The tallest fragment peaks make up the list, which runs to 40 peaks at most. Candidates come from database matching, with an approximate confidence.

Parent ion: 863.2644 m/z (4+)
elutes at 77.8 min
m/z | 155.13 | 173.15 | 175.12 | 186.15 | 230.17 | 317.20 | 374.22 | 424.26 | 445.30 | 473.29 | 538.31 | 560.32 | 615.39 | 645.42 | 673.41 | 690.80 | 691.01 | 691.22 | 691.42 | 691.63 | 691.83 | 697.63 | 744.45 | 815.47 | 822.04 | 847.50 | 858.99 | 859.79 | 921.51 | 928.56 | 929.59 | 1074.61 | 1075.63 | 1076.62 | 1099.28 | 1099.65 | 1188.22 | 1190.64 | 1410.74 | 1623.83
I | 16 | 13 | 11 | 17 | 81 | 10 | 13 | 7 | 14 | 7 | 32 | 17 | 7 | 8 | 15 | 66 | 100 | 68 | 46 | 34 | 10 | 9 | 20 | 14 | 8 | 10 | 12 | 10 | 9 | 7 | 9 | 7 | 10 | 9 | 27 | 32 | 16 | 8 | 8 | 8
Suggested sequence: (+229.16)-SGVSLAALK(+229.16)K(+229.16)ALAAAGYDVEK(+229.16)NNSR
Reliability: near certain, 99%
Also possible: nothing close
PTMs: a TMT 6/10/11-plex tag on the N-terminus, a TMT 6/10/11-plex tag on K9, a TMT 6/10/11-plex tag on K10 and a TMT 6/10/11-plex tag on K21
Mass error: +3.1 ppm
Intensity explained: 39%
Backbone bonds with an ion: 15 of 24
Ions assigned: 175.12 y1 | 847.50 y5 | 538.31 y7(2+) | 1190.64 y8 | 1410.74 y10 | 1623.83 y13 | 317.20 b1 | 374.22 b2 | 473.29 b3 | 560.32 b4 | 673.41 b5 | 744.45 b6 | 815.47 b7 | 928.56 b8 | 822.04 b10(2+) | 1188.22 b18(2+) | 1074.61 y16-NH3(2+) | 445.30 a3 | 858.99 precursor-NH3(4+) | 230.17 tag ion

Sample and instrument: Organisms in this study: Homo sapiens and Rattus norvegicus. The peptides result from digestion with Arg-C. Run on Orbitrap Fusion Lumos, fragmented with HCD.